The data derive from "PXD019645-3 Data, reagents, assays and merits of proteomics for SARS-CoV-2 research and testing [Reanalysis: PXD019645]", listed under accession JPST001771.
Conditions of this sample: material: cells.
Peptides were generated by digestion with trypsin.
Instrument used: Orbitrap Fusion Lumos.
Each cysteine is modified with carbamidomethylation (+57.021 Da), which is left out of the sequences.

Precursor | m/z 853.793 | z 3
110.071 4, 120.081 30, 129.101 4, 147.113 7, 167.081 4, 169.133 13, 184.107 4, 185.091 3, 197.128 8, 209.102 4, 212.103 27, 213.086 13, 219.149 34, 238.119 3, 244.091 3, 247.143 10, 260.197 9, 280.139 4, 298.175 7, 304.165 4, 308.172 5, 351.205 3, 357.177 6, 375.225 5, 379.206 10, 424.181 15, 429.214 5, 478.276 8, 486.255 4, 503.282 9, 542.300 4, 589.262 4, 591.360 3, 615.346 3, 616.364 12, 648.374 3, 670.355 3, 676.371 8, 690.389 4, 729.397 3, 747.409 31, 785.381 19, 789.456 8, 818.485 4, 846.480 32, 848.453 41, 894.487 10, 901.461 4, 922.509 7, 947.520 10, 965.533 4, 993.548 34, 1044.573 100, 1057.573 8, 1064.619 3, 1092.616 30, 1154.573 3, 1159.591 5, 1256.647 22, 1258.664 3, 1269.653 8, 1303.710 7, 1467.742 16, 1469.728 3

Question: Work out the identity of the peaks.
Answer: 110.07 (imm(H)), 120.08 (imm(F)), 129.10 (y1-H2O), 147.11 (y1), 169.13 (int(VP-CO)), 184.11 (int(PN-CO)), 185.09 (int(PD-CO)), 197.13 (int(VP)), 209.10 (int(AH)), 212.10 (int(PN)), 213.09 (int(PD)), 219.15 (a2), 244.09 (int(QD)), 247.14 (b2), 260.20 (y2), 280.14 (int(AHA)), 298.18 (int(PVT)), 304.17 (b3), 308.17 (int(VAH)), 357.18 (int(LQD)), 375.23 (y3), 379.21 (int(VAHA)), 424.18 (int(PNPD)), 429.21 (int(PVTM)), 486.26 (y4-NH3), 503.28 (y4), 542.30 (int(PVTML)), 615.35 (b6), 616.36 (y5), 670.36 (int(PVTMLQ)), 729.40 (y6-H2O), 747.41 (y6), 848.45 (y7), 922.51 (b9), 947.52 (y8), 993.55 (b10), 1044.57 (y9), 1064.62 (a11), 1092.62 (b11), 1159.59 (y10), 1256.65 (y11), 1303.71 (b13), 1467.74 (y13)

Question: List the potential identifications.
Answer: VFGPTIVAHAVPNPDPVTMLQDIK (almost certain)

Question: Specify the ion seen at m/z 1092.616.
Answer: m/z 1092.616 is labelled b11, which refers to the first 11 residues (VFGPTIVAHAV), charge 1+.

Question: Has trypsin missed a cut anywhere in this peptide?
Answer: None present.

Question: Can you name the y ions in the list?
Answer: y1, y2, y3, y4, y5, y6, y7, y8, y9, y10, y11 and y13.